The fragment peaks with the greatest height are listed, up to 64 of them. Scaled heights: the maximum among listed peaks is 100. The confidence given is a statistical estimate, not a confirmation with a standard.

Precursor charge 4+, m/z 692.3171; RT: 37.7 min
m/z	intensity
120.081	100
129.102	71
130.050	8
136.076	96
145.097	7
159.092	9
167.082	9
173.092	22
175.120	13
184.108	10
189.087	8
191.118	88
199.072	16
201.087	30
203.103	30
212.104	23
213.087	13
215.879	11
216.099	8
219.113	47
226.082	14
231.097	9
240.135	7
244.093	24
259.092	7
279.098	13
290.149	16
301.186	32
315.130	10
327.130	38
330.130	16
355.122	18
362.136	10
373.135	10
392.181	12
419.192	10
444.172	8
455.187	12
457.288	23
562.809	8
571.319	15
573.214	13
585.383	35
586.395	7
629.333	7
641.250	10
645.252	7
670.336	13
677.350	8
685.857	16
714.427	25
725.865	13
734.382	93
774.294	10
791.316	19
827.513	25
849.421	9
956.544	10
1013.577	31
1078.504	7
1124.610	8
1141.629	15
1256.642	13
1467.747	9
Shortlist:
1. AFAEENEYDTEPNDQGEIEKRPGK	confident
Formula: C117H176N32O46 | Calculated mass: 2765.2416 Da | Explained intensity: 88% | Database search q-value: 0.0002
Peak annotations: 301.186: y3; 457.288: y4; 585.383: y5; 714.427: y6; 827.513: y7; 956.544: y8; 1013.577: y9; 1141.629: y10; 571.319: y10(2+); 1256.642: y11; 685.857: y12(2+); 1467.747: y13; 734.382: y13(2+); 849.421: y15(2+); 219.113: b2; 290.149: b3; 419.192: b4; 791.316: b7; 129.102: y1-H2O; 1124.610: y10-NH3; 562.809: y10-NH3(2+); 677.350: y12-NH3(2+); 725.865: y13-NH3(2+); 645.252: b6-NH3; 774.294: b7-NH3; 191.118: a2; 173.092: int. AE-CO; 184.108: int. PN-CO; 201.087: int. AE; 203.103: int. TE-CO; 212.104: int. PN; 213.087: int. TE-H2O; 216.099: int. EN-CO; 226.082: int. EN-H2O; 231.097: int. TE; 244.093: int. EN; 259.092: int. EE; 279.098: int. YD; 315.130: int. QGE; 327.130: int. PND; 330.130: int. AEE; 355.122: int. EEN-H2O; 373.135: int. EEN; 444.172: int. AEEN; 455.187: int. PNDQ; 641.250: int. PNDQGE; 120.081: imm(F); 136.076: imm(Y)

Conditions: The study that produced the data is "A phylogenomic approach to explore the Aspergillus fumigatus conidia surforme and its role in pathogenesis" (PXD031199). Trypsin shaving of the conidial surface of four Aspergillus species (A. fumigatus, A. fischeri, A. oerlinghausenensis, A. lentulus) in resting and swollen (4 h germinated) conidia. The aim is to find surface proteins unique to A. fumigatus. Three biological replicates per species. Sample conditions: material: conidial surface peptides (trypsin shaving); medium: potato dextrose agar. Digestion protease: trypsin. These spectra were measured on Q Exactive HF.